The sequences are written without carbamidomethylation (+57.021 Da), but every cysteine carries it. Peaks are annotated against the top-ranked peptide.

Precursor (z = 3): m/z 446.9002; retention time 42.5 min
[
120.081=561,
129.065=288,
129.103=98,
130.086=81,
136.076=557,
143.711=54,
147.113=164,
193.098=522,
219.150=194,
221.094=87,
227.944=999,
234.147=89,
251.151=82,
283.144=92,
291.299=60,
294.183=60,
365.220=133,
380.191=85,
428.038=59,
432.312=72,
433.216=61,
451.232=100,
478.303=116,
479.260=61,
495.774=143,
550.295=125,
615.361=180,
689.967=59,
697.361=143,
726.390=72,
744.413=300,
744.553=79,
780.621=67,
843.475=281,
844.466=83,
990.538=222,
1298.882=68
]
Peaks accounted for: 120.081 imm. F, 129.065 b2, 129.103 y1-18, 130.086 y1-17, 136.076 imm. Y, 147.113 y1, 193.098 internal GY-28, 221.094 internal GY, 251.151 internal HL, 294.183 y2, 365.220 y3, 380.191 internal EHL, 451.232 internal EHLA, 478.303 y4, 479.260 internal VEHL, 495.774 y8^2, 615.361 y5, 726.390 y6-18, 744.413 y6, 843.475 y7, 990.538 y8
Proposed sequence: GAGYFVEHLAFK
Probability: 99%
Molecular formula: C65H91N15O16
Monoisotopic mass: 1337.6768 Da
Error: +1.5 ppm
Intensity explained: 65%
Cleavages seen: 9 of 11
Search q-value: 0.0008
Source protein: Cytochrome b-c1 complex subunit 1, mitochondrial (LOC101719627, G5AVL7)
Organism: Heterocephalus glaber
Residues the ladder does not order: G1-A2, G3-Y4

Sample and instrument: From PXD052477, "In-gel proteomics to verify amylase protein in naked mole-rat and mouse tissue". The study covers Mus musculus and Heterocephalus glaber. Sample details: extract: in-gel tryptic digest. Proteolysis: trypsin. MS/MS on Orbitrap Exploris 480, fragmentation by HCD.